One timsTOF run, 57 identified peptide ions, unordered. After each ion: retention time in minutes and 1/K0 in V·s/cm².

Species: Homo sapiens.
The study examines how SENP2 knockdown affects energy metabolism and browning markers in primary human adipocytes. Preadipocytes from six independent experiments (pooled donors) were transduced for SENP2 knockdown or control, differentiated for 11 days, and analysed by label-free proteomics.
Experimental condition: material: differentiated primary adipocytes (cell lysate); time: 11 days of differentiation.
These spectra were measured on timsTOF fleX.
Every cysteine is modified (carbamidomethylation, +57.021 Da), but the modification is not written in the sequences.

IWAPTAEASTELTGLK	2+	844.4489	47.5	1.056
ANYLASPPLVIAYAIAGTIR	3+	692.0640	80.7	0.955
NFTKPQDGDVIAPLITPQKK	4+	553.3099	32.2	0.898
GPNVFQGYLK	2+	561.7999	38.7	0.860
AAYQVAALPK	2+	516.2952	20.3	0.877
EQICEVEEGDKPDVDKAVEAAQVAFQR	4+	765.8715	49.6	0.953
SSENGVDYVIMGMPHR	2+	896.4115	40.2	1.103
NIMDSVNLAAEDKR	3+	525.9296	30.5	0.804
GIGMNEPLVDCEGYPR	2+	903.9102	36.9	1.063
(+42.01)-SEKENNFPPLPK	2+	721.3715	26.5	0.976
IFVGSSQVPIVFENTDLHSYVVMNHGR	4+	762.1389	57.1	0.951
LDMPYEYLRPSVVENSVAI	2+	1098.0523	68.6	1.188
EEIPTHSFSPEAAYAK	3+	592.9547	24.0	0.841
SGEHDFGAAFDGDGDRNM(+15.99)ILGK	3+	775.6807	30.1	0.924
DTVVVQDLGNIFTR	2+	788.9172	63.3	1.011
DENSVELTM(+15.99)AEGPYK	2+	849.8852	23.1	1.013
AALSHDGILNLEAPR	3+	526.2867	33.1	0.833
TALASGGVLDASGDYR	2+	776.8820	28.4	1.005
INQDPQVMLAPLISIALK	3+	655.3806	80.0	0.932
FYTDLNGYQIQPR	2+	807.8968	38.0	1.015
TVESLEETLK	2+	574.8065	28.3	0.856
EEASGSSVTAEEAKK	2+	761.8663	4.7	0.958
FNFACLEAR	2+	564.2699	43.1	0.863
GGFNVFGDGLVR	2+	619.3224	52.1	0.892
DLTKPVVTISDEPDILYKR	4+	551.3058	41.3	0.853
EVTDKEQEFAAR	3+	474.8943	6.7	0.775
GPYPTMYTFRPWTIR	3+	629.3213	56.0	0.894
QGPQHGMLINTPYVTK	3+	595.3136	26.3	0.820
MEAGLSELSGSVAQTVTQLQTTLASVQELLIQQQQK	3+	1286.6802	81.3	1.355
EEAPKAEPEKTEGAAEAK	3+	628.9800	4.6	0.817
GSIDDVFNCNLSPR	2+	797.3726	41.9	1.016
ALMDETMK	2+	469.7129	12.8	0.795
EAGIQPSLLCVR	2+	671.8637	37.9	0.927
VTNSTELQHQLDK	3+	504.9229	8.0	0.766
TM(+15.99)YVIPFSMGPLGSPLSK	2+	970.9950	69.6	1.129
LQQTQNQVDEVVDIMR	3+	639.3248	49.0	0.864
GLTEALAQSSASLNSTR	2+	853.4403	35.4	1.060
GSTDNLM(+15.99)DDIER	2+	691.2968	17.2	0.937
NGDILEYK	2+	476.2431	26.5	0.769
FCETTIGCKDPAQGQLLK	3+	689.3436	25.1	0.866
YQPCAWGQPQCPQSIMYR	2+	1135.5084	40.4	1.187
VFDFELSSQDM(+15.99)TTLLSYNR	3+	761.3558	61.3	0.906
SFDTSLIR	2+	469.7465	29.5	0.798
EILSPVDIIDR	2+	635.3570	52.4	0.922
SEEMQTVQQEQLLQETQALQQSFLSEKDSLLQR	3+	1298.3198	78.0	1.147
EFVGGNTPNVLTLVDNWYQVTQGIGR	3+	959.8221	80.5	1.050
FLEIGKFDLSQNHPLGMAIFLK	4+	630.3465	72.3	0.921
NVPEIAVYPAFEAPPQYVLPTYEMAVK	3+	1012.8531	77.8	1.041
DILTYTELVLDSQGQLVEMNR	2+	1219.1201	80.0	1.258
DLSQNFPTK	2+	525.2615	16.2	0.834
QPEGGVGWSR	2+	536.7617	9.5	0.831
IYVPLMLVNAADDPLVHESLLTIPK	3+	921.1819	79.5	1.138
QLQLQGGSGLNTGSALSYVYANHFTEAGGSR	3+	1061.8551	53.7	1.055
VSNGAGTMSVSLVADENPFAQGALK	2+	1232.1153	59.2	1.283
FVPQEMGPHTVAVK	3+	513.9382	19.7	0.835
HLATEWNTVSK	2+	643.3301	12.2	0.921
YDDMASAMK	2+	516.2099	10.3	0.832